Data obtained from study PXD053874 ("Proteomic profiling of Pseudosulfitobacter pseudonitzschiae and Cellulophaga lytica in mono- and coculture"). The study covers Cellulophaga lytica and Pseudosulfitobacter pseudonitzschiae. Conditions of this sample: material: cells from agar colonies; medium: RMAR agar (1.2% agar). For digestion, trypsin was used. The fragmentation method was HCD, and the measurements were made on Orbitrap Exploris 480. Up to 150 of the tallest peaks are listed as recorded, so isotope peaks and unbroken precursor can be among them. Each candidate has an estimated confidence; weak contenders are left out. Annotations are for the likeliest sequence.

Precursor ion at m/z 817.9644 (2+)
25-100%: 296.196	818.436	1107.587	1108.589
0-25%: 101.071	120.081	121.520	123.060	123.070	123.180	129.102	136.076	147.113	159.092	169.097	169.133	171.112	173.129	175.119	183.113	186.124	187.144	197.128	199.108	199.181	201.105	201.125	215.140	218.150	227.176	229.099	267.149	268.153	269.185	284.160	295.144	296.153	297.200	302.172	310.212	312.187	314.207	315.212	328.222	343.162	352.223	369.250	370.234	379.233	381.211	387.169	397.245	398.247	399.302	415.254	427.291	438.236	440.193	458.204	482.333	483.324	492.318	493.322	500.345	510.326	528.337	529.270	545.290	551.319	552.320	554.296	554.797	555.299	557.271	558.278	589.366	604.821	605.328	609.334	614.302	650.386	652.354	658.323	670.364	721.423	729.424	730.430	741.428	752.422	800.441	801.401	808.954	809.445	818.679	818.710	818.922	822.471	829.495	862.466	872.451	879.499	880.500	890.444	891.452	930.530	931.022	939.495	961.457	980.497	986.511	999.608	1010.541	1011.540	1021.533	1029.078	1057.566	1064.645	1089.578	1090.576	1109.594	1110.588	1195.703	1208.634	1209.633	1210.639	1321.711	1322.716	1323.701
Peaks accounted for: y1-H2O+ 129.102, immonium Y 136.076, y1+ 147.113, internal-AV 171.112, a2+ 173.129, b2-H2O+ 183.113, internal-LT-CO 187.144, internal-LT-H2O 197.128, internal-TP 199.108, internal-IL-CO 199.181, internal-PM-CO 201.105, b2+ 201.125, internal-LT 215.140, y2+ 218.150, internal-IL 227.176, internal-PM 229.099, b3-H2O+ 296.196, b3-H2O+ isotope 297.200, internal-ILT-H2O 310.212, b3+ 314.207, b3+ isotope 315.212, internal-ILT 328.222, y3+ 381.211, internal-TPMG 387.169, internal-SILT 415.254, b4+ 427.291, y4+ 438.236, internal-PMGTA 458.204, a5+ 500.345, b5-H2O+ 510.326, b5+ 528.337, y11-H2O++ 545.290, y5+ 551.319, y5+ isotope 552.320, y11++ 554.296, y11++ isotope 554.797, y11++ 2nd isotope 555.299, internal-PMGTAV 557.271, internal-PMGTAV isotope 558.278, y12++ 604.821, y12++ isotope 605.328, y6+ 650.386, y13-H2O++ 652.354, y7+ 721.423, y15-H2O++ 752.422, precursor-H2O++ 808.954, precursor-NH3++ 809.445, y8+ 822.471, y9-NH3+ 862.466, y9+ 879.499, y9+ isotope 880.500, y10+ 1010.541, y10+ isotope 1011.540, y11-H2O+ 1089.578, y11-H2O+ isotope 1090.576, y11+ 1107.587, y11+ isotope 1108.589, y11+ 2nd isotope 1109.594, y11+ 3rd isotope 1110.588, y12+ 1208.634, y12+ isotope 1209.633, y12+ 2nd isotope 1210.639, y13+ 1321.711, y13+ isotope 1322.716
Peptide call: LSILTPMGTAVIGYAK
Posterior probability: 99%
Theoretical neutral mass: 1633.9113 Da | Precursor mass error: +1.8 ppm | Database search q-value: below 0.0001 | Taxon: Cellulophaga lytica | Observed mass: 1633.914 Da | Order not fixed by the main ion series: L1-S2